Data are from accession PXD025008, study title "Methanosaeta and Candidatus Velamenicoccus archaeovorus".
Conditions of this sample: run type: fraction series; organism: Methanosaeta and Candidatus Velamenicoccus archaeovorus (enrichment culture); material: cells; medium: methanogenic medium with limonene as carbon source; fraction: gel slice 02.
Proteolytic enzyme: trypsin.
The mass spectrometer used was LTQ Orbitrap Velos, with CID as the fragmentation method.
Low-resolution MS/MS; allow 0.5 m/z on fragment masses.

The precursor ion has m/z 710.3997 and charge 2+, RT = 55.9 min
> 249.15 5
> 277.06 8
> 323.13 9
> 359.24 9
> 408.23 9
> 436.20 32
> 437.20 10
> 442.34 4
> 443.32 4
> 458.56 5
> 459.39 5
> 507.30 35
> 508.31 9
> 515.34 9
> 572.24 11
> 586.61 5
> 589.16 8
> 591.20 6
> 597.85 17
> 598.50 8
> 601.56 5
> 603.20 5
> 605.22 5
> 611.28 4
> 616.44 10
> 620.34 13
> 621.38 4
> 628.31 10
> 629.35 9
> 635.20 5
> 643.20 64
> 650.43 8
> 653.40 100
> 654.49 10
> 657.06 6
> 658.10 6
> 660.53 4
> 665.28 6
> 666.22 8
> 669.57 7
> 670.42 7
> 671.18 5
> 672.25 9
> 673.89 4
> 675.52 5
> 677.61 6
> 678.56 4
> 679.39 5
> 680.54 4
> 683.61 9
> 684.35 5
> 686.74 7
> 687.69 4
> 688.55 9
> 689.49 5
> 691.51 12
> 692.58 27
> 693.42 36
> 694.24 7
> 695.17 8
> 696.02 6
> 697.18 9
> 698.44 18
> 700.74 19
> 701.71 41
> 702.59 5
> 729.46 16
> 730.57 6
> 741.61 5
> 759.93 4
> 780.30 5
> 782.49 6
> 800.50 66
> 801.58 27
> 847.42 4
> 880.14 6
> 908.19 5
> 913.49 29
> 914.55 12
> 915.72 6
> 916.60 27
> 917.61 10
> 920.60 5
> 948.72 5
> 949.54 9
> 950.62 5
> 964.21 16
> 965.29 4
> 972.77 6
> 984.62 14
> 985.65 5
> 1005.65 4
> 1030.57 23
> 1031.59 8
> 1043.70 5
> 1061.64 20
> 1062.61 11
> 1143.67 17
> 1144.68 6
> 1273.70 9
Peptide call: [Gln->pyro-Glu]-QNPLAIATLRPDK, probability 99%
Modifications: cyclisation to pyroglutamate on the N-terminus; Error: -2.3 ppm; Backbone bonds with an ion: 10 of 12; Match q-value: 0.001; Observed mass: 1418.785 Da
Ions assigned:
ion	m/z
y3	359.24
y4	515.34
y5	628.31
y6	729.46
y7	800.50
y8	913.49
y9	984.62
y11++	597.85
b3	323.13
b4	436.20
b5	507.30
b6	620.34
b7	691.51
b10	1061.64
b12	1273.70
y7-H2O	782.49
b10-H2O	1043.70
a4	408.23
precursor-H2O++	701.71
b4 13C	437.20
b5 13C	508.31
b6 13C	621.38
y6 13C	730.57
y7 13C	801.58
y8 13C	914.55
y9 13C	985.65
b10 13C	1062.61